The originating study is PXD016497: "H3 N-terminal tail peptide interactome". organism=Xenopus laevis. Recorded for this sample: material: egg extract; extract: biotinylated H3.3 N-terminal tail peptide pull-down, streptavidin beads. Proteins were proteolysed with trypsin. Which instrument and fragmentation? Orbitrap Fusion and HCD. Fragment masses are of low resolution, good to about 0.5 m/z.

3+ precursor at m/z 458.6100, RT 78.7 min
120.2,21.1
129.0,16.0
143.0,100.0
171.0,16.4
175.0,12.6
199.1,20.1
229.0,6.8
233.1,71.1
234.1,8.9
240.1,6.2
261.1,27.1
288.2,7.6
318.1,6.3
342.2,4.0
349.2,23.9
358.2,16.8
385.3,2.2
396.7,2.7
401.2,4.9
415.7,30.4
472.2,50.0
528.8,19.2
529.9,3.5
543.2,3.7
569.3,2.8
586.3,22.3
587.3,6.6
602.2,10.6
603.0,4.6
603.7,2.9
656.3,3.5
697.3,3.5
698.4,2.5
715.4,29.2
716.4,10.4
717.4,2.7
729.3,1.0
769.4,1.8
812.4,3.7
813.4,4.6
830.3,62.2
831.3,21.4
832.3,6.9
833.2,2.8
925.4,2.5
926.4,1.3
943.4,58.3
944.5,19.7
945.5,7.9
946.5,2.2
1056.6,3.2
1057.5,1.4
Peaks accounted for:
| m/z | ion |
|---|---|
| 175.0 | y1 |
| 288.2 | y2 |
| 401.2 | y3 |
| 586.3 | y5 |
| 715.4 | y6 |
| 358.2 | y6++ |
| 830.3 | y7 |
| 415.7 | y7++ |
| 943.4 | y8 |
| 472.2 | y8++ |
| 1056.6 | y9 |
| 528.8 | y9++ |
| 602.2 | y10++ |
| 171.0 | b2 |
| 318.1 | b3 |
| 569.3 | y5-NH3 |
| 697.3 | y6-H2O |
| 349.2 | y6-H2O++ |
| 812.4 | y7-H2O |
| 813.4 | y7-NH3 |
| 143.0 | a2 |
| 587.3 | y5 iso1 |
| 716.4 | y6 iso1 |
| 831.3 | y7 iso1 |
| 944.5 | y8 iso1 |
| 1057.5 | y9 iso1 |
Rank 1: GLFIIDEKGILR (99%)
Modified residues: none; Formula: C64H108N16O17; Monoisotopic mass: 1372.8078 Da; Intensity explained: 70%; Backbone bonds with an ion: 9 of 11; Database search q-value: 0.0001; Measured neutral mass: 1372.808 Da; Order taken from the database: G1-L2, K8-G9